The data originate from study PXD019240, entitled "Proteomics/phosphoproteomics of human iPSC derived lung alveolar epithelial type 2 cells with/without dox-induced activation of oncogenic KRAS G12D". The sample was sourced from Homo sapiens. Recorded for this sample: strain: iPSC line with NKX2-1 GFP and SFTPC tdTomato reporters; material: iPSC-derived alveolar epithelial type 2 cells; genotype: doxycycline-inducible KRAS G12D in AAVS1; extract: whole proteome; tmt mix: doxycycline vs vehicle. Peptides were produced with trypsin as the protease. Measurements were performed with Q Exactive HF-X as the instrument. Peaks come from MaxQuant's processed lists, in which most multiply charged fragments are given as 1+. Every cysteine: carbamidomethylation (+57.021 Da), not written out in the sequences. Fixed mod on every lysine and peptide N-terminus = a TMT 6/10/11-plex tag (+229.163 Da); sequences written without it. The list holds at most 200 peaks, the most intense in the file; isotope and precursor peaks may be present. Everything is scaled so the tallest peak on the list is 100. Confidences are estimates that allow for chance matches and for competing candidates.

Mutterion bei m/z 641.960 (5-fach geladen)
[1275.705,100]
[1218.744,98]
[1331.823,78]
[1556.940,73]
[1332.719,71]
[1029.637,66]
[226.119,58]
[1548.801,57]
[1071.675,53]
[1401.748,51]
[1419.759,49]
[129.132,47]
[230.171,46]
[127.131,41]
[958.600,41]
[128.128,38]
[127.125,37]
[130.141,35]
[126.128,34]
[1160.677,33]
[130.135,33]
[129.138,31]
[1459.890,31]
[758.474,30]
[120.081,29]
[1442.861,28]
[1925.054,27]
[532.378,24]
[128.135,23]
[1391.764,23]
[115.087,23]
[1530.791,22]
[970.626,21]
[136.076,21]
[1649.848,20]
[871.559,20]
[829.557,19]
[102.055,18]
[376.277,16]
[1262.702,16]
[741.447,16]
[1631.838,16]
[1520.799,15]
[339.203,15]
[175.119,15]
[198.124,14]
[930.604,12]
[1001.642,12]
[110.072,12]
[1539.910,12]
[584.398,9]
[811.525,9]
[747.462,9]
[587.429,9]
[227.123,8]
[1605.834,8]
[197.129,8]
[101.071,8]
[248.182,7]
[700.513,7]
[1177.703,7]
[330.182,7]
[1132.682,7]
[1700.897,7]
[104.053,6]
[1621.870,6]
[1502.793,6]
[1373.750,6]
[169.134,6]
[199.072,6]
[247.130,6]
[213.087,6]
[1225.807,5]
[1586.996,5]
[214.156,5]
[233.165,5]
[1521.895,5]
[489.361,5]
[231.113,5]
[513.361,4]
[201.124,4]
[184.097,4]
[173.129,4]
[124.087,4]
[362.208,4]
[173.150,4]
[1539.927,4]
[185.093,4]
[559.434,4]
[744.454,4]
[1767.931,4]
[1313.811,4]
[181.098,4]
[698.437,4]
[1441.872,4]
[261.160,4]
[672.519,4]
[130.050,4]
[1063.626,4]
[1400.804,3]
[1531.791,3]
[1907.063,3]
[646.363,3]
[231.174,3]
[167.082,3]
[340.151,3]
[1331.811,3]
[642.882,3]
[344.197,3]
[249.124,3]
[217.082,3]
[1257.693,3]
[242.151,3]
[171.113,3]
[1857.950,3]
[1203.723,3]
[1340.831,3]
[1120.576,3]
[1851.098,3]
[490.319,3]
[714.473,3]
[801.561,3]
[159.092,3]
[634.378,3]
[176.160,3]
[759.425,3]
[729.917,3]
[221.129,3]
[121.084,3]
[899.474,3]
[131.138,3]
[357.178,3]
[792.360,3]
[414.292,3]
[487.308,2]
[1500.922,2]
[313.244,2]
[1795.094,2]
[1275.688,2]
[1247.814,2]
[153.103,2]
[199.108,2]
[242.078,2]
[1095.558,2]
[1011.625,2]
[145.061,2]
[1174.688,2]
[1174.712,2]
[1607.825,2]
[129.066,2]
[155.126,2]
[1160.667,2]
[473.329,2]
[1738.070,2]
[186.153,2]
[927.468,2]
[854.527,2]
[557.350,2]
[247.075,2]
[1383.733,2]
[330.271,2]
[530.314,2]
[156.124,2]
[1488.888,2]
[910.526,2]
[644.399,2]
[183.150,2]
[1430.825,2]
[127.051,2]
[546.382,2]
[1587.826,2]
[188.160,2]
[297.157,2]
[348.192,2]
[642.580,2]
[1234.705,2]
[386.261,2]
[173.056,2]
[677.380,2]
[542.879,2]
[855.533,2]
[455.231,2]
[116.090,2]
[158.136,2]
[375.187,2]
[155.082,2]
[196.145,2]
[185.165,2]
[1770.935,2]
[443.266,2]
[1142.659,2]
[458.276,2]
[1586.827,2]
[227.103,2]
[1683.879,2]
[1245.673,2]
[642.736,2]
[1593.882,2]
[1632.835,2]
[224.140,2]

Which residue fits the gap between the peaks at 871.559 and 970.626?
The gap comes to 99.067. The residue that fits is valine (V), residue mass 99.068.

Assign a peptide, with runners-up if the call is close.
KIEEAMDGSETPQLFTVLPEKR (prob. 0.99)

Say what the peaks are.
175.12 (y1); 532.38 (y2); 758.47 (y4); 871.56 (y5); 970.63 (y6); 1071.68 (y7); 1218.74 (y8); 1331.82 (y9); 1459.89 (y10); 1556.94 (y11); 587.43 (b1); 700.51 (b2); 829.56 (b3); 958.60 (b4); 1029.64 (b5); 1160.68 (b6); 1275.71 (b7); 1332.72 (b8); 1419.76 (b9); 1548.80 (b10); 1649.85 (b11); 644.40 (y3-17); 741.45 (y4-17); 854.53 (y5-17); 1313.81 (y9-18); 1441.87 (y10-18); 1442.86 (y10-17); 1539.91 (y11-17); 1011.63 (b5-18); 1142.66 (b6-18); 1257.69 (b7-18); 1401.75 (b9-18); 1530.79 (b10-18); 1631.84 (b11-18); 1857.95 (b13-17); 559.43 (a1); 672.52 (a2); 801.56 (a3); 930.60 (a4); 1001.64 (a5); 1132.68 (a6); 1391.76 (a9); 1520.80 (a10); 127.05 (int. GS-18); 145.06 (int. GS); 171.11 (int. TP-28); 173.06 (int. DG); 173.13 (int. TV-28); 181.10 (int. TP-18); 198.12 (int. PQ-28); 199.07 (int. SE-18); 199.11 (int. TP); 201.12 (int. TV); 214.16 (int. QL-28); 217.08 (int. SE); 221.13 (int. FT-28); 226.12 (int. PQ); 227.10 (int. PE); 231.11 (int. FT-18); 233.17 (int. LF-28); 242.15 (int. QL); 247.08 (int. MD); 249.12 (int. FT); 261.16 (int. LF); 330.18 (int. FTV-18); 339.20 (int. PQL); 344.20 (int. LFT-18); 348.19 (int. FTV); 362.21 (int. LFT); 487.31 (int. EK); 101.07 (imm(Q)); 102.06 (imm(E)); 104.05 (imm(M)); 120.08 (imm(F)); 230.17 (intact tag); 126.13 (tag reporter); 127.13 (tag reporter); 127.13 (tag reporter); 128.13 (tag reporter); 128.14 (tag reporter); 129.13 (tag reporter); 129.14 (tag reporter); 130.14 (tag reporter); 130.14 (tag reporter); 131.14 (tag reporter); 121.08 (imm(F)+i); 227.12 (int. PQ+i); 231.17 (intact tag+i); 855.53 (y5-17+i); 1531.79 (b10-18+i); 1632.84 (b11-18+i)

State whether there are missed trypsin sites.
The chain stayed uncut after K1 and K21, which makes 2.

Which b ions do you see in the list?
b1, b2, b3, b4, b5, b6, b7, b8, b9, b10 and b11.